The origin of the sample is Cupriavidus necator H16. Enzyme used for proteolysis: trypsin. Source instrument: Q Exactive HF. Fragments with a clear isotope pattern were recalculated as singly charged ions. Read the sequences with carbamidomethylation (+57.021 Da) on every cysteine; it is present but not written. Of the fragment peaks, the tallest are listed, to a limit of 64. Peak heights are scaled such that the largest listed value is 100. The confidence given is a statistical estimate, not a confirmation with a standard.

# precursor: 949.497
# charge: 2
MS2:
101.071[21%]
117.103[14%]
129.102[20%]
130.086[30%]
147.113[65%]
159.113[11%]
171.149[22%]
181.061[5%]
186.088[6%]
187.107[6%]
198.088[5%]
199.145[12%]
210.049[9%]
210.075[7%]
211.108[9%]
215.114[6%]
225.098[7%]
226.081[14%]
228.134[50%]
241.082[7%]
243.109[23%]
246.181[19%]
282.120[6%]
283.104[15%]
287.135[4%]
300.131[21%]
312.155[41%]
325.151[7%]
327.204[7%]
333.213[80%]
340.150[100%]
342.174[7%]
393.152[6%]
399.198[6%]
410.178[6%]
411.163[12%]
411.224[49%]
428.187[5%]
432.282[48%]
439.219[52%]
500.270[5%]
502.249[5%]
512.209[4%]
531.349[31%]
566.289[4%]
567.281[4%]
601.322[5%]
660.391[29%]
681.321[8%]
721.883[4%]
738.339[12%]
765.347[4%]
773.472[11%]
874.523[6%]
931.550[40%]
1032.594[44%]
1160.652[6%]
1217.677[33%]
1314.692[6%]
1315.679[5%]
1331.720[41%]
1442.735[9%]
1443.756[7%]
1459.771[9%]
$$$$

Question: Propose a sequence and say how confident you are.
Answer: [-17.0265]-QEVVQNGQTGTIEVVSVK [secure]

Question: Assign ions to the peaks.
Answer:
340.150,b3
333.213,y3
147.113,y1
439.219,b4
228.134,internal VQ
411.224,a4
432.282,y4
1032.594,y10
312.155,a3
1331.720,y13
931.550,y9
1217.677,y12
531.349,y5
130.086,y1-NH3
660.391,y6
243.109,internal QN
171.149,internal VV-CO
300.131,internal QNG
101.071,Imm-Q
129.102,y1-H2O
246.181,y2
738.339,b7
199.145,internal VV
159.113,internal VS-CO
773.472,y7
1442.735,y14-NH3
1459.771,y14
681.321,b6
241.082,b2
327.204,internal VVQ
874.523,y8
1314.692,y13-NH3
215.114,internal QN-CO
186.088,internal GQ
399.198,internal VQNG
187.107,internal VS
1160.652,y11
428.187,internal QNGQ
567.281,b5
287.135,internal GQT
721.883,y14-NH3++

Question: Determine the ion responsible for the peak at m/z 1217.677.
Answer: It is y12 at m/z 1217.677: the last 12 residues (GQTGTIEVVSVK), charge 1+.